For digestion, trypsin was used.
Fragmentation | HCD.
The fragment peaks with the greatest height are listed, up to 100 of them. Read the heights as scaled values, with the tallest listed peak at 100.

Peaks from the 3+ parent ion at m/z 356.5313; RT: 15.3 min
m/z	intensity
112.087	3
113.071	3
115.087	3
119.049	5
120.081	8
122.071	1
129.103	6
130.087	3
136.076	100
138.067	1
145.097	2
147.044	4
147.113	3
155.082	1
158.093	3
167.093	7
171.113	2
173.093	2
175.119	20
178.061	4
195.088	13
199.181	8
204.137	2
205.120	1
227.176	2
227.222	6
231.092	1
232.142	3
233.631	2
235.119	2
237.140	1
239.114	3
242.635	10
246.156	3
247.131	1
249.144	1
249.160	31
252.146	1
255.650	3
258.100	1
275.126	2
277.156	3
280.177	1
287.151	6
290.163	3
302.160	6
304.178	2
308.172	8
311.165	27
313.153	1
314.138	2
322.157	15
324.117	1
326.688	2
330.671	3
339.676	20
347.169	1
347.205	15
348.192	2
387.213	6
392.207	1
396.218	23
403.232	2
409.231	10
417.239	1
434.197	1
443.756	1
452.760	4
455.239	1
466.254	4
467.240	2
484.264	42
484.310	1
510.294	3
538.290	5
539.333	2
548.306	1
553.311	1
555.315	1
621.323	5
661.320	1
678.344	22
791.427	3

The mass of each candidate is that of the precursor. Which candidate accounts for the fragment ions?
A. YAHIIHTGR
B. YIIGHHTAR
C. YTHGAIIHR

B.

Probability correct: 99%
Fragment assignments:
112.087 imm(R-NH3)
136.076 imm(Y)
145.097 internal TA-CO
155.082 internal TA-H2O
158.093 y1-NH3
167.093 internal GH-CO
171.113 internal IG
173.093 internal TA
175.119 y1
195.088 internal GH
199.181 internal II-CO
227.176 internal II
233.631 y4-H2O²⁺
239.114 internal HT
242.635 y4²⁺
246.156 y2
247.131 internal HH-CO
249.160 a2
275.126 internal HH
277.156 b2
302.160 y5-H2O²⁺
308.172 internal IGH
311.165 y5²⁺
330.671 y6-H2O²⁺
339.676 y6²⁺
347.205 y3
387.213 y7-H2O²⁺
396.218 y7²⁺
443.756 y8-H2O²⁺
452.760 y8²⁺
466.254 y4-H2O
467.240 y4-NH3
484.264 y4
621.323 y5
661.320 y6-NH3
678.344 y6
791.427 y7